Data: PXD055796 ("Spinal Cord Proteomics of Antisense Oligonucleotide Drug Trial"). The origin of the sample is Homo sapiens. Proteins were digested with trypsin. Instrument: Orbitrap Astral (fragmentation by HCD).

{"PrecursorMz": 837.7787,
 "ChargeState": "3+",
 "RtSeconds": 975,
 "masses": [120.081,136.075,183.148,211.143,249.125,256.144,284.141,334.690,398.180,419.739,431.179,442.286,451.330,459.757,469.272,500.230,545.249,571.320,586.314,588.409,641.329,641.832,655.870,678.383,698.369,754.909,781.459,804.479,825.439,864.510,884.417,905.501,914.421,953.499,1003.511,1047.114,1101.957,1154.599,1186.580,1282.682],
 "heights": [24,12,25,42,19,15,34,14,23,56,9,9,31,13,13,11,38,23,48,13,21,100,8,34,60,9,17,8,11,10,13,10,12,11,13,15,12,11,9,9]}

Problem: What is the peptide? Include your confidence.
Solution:
1) (tmtpro)-HEPIGVC(cam)GQIIPWNFPLVM (0.99)

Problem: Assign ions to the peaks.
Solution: 641.832: b_9(2+) | 698.369: b_10(2+) | 419.739: b_5(2+) | 211.143: PI internal | 545.249: PWNF internal | 284.141: PW internal | 183.148: PI-CO internal | 120.081: imm(F) | 398.180: PWN internal | 571.320: b_2 | 249.125: y_2 | 781.459: b_4 | 256.144: PW-CO internal | 334.690: b_3(2+) | 469.272: b_6(2+) | 1003.511: y_8 | 953.499: b_14(2+) | 1154.599: b_8 | 754.909: b_11(2+)

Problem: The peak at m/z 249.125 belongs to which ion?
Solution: The peak at m/z 249.125 is y_2: the last 2 residues (VM), charge 1+.